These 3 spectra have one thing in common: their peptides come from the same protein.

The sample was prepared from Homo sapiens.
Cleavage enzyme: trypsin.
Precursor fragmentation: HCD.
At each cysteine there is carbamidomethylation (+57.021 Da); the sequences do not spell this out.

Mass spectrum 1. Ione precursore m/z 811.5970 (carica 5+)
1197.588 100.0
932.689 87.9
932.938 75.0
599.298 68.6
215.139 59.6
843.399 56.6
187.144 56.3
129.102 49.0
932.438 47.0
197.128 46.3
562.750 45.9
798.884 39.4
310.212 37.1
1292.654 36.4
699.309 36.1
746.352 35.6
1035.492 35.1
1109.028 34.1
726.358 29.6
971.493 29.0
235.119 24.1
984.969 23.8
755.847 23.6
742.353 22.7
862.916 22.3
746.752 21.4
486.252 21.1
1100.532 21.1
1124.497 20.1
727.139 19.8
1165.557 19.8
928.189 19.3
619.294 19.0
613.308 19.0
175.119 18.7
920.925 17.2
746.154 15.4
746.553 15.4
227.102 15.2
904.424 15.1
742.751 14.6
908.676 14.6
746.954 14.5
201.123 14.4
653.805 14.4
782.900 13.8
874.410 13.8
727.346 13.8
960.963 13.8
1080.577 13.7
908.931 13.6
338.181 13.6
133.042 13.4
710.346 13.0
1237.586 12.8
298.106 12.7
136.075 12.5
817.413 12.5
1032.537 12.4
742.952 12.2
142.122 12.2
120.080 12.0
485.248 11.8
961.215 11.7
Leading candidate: LTLPHSIRSDSEDICLFTKDEPNSTPEKTEQFYR, 0.99
Interpreted peaks:
1197.588 100.0 (y9)
932.689 87.9 (n/a)
932.938 75.0 (n/a)
599.298 68.6 (y9^2+)
215.139 59.6 (b2)
843.399 56.6 (y6)
187.144 56.3 (a2)
129.102 49.0 (n/a)
932.438 47.0 (n/a)
197.128 46.3 (b2-H2O)
562.750 45.9 (n/a)
798.884 39.4 (y13^2+)
310.212 37.1 (b3-H2O)
1292.654 36.4 (n/a)
699.309 36.1 (n/a)
746.352 35.6 (y31^5+ isotope)
1035.492 35.1 (y17^2+)
1109.028 34.1 (y18^2+)
726.358 29.6 (b13^2+)
971.493 29.0 (y7)
235.119 24.1 (internal PH)
984.969 23.8 (y16^2+)
755.847 23.6 (n/a)
742.353 22.7 (y5)
862.916 22.3 (b15^2+)
746.752 21.4 (y31^5+ 3rd isotope)
486.252 21.1 (y7^2+)
1100.532 21.1 (y8)
1124.497 20.1 (n/a)
727.139 19.8 (n/a)
1165.557 19.8 (y19^2+)
928.189 19.3 (n/a)
619.294 19.0 (n/a)
613.308 19.0 (y4)
175.119 18.7 (y1)
920.925 17.2 (y15^2+)
746.154 15.4 (y31^5+)
746.553 15.4 (y31^5+ 2nd isotope)
227.102 15.2 (internal EP)
904.424 15.1 (n/a)
742.751 14.6 (n/a)
908.676 14.6 (n/a)
746.954 14.5 (n/a)
201.123 14.4 (internal SI)
653.805 14.4 (n/a)
782.900 13.8 (b14^2+)
874.410 13.8 (n/a)
727.346 13.8 (n/a)
960.963 13.8 (n/a)
1080.577 13.7 (n/a)
908.931 13.6 (n/a)
338.181 13.6 (y2)
133.042 13.4 (imm. C(cam))
710.346 13.0 (n/a)
1237.586 12.8 (n/a)
298.106 12.7 (n/a)
136.075 12.5 (imm. Y)
817.413 12.5 (n/a)
1032.537 12.4 (n/a)
742.952 12.2 (n/a)
142.122 12.2 (n/a)
120.080 12.0 (imm. F)
485.248 11.8 (y3)
961.215 11.7 (n/a)

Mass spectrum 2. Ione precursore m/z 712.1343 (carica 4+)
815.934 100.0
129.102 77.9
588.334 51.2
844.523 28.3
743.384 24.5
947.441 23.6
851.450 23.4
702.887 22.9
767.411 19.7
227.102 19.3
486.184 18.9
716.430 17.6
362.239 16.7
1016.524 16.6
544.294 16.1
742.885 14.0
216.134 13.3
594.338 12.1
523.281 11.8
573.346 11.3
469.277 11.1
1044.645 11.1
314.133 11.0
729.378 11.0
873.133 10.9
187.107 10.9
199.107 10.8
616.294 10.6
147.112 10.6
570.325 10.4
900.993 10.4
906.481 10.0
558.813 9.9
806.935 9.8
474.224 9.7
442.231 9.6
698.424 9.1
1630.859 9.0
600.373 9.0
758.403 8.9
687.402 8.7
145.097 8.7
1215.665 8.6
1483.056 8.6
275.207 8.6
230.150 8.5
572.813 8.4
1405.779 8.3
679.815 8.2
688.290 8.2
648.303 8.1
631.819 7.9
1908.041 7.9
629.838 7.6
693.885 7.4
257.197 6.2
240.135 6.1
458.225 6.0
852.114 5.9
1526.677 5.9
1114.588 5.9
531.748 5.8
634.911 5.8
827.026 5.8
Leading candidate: KTASVLSKDDVAPESGDTTVKKPESKK, 0.99
Interpreted peaks:
815.934 100.0 (y15^2+)
129.102 77.9 (y1-H2O)
588.334 51.2 (y5)
844.523 28.3 (y7)
743.384 24.5 (n/a)
947.441 23.6 (n/a)
851.450 23.4 (y16^2+)
702.887 22.9 (y13^2+)
767.411 19.7 (y14^2+)
227.102 19.3 (internal PE)
486.184 18.9 (internal PESGD)
716.430 17.6 (y6)
362.239 16.7 (y3)
1016.524 16.6 (n/a)
544.294 16.1 (y15^3+)
742.885 14.0 (n/a)
216.134 13.3 (internal SK)
594.338 12.1 (n/a)
523.281 11.8 (b10^2+)
573.346 11.3 (y10^2+)
469.277 11.1 (b5-H2O)
1044.645 11.1 (y9)
314.133 11.0 (internal PES)
729.378 11.0 (n/a)
873.133 10.9 (n/a)
187.107 10.9 (internal SV)
199.107 10.8 (internal PE-CO)
616.294 10.6 (n/a)
147.112 10.6 (y1)
570.325 10.4 (y5-H2O)
900.993 10.4 (y17^2+)
906.481 10.0 (y26^3+)
558.813 9.9 (n/a)
806.935 9.8 (y15-H2O^2+)
474.224 9.7 (n/a)
442.231 9.6 (internal KPES)
698.424 9.1 (y6-H2O)
1630.859 9.0 (y15)
600.373 9.0 (b6)
758.403 8.9 (y14-H2O^2+)
687.402 8.7 (b7)
145.097 8.7 (n/a)
1215.665 8.6 (b12)
1483.056 8.6 (n/a)
275.207 8.6 (y2)
230.150 8.5 (b2)
572.813 8.4 (b11^2+)
1405.779 8.3 (n/a)
679.815 8.2 (n/a)
688.290 8.2 (n/a)
648.303 8.1 (n/a)
631.819 7.9 (n/a)
1908.041 7.9 (n/a)
629.838 7.6 (n/a)
693.885 7.4 (y13-H2O^2+)
257.197 6.2 (y2-H2O)
240.135 6.1 (n/a)
458.225 6.0 (internal KDDV)
852.114 5.9 (n/a)
1526.677 5.9 (n/a)
1114.588 5.9 (y21-H2O^2+)
531.748 5.8 (n/a)
634.911 5.8 (n/a)
827.026 5.8 (n/a)

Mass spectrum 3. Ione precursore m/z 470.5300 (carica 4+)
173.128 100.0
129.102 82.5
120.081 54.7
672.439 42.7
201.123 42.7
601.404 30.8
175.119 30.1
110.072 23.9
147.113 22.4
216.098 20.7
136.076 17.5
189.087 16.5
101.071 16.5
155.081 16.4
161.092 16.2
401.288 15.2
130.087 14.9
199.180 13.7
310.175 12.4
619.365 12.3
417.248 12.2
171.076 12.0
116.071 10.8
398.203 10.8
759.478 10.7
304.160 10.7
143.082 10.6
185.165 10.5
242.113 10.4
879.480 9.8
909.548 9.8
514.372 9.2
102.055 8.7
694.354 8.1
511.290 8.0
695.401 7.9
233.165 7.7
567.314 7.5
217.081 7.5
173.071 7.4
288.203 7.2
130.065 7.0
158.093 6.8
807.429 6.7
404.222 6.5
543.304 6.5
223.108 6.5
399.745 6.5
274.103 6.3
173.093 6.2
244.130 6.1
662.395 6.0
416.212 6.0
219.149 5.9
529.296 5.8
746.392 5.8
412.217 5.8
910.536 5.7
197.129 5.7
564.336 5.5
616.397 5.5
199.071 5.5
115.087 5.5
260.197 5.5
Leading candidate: TVSQIISLQTLKKEYK, 0.99
Interpreted peaks:
173.128 100.0 (a2)
129.102 82.5 (y1-H2O)
120.081 54.7 (n/a)
672.439 42.7 (n/a)
201.123 42.7 (b2)
601.404 30.8 (n/a)
175.119 30.1 (n/a)
110.072 23.9 (n/a)
147.113 22.4 (y1)
216.098 20.7 (n/a)
136.076 17.5 (imm. Y)
189.087 16.5 (n/a)
101.071 16.5 (imm. Q)
155.081 16.4 (n/a)
161.092 16.2 (n/a)
401.288 15.2 (n/a)
130.087 14.9 (y1-NH3)
199.180 13.7 (n/a)
310.175 12.4 (y2)
619.365 12.3 (y10^2+)
417.248 12.2 (n/a)
171.076 12.0 (n/a)
116.071 10.8 (n/a)
398.203 10.8 (b4-H2O)
759.478 10.7 (n/a)
304.160 10.7 (n/a)
143.082 10.6 (n/a)
185.165 10.5 (n/a)
242.113 10.4 (n/a)
879.480 9.8 (n/a)
909.548 9.8 (y7)
514.372 9.2 (n/a)
102.055 8.7 (imm. E)
694.354 8.1 (n/a)
511.290 8.0 (b5-H2O)
695.401 7.9 (y5)
233.165 7.7 (n/a)
567.314 7.5 (y4)
217.081 7.5 (n/a)
173.071 7.4 (n/a)
288.203 7.2 (n/a)
130.065 7.0 (n/a)
158.093 6.8 (n/a)
807.429 6.7 (n/a)
404.222 6.5 (n/a)
543.304 6.5 (n/a)
223.108 6.5 (n/a)
399.745 6.5 (n/a)
274.103 6.3 (n/a)
173.093 6.2 (n/a)
244.130 6.1 (n/a)
662.395 6.0 (n/a)
416.212 6.0 (b4)
219.149 5.9 (n/a)
529.296 5.8 (b5)
746.392 5.8 (n/a)
412.217 5.8 (n/a)
910.536 5.7 (n/a)
197.129 5.7 (n/a)
564.336 5.5 (n/a)
616.397 5.5 (n/a)
199.071 5.5 (n/a)
115.087 5.5 (n/a)
260.197 5.5 (n/a)

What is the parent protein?
Ribosomal L1 domain-containing protein 1 (RSL1D1, O76021).

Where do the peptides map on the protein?
LTLPHSIRSDSEDICLFTKDEPNSTPEKTEQFYR (82-115), TVSQIISLQTLKKEYK (125-140), KTASVLSKDDVAPESGDTTVKKPESKK (311-337).

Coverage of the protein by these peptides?
Residue count: 77 covered of 490 total (16%).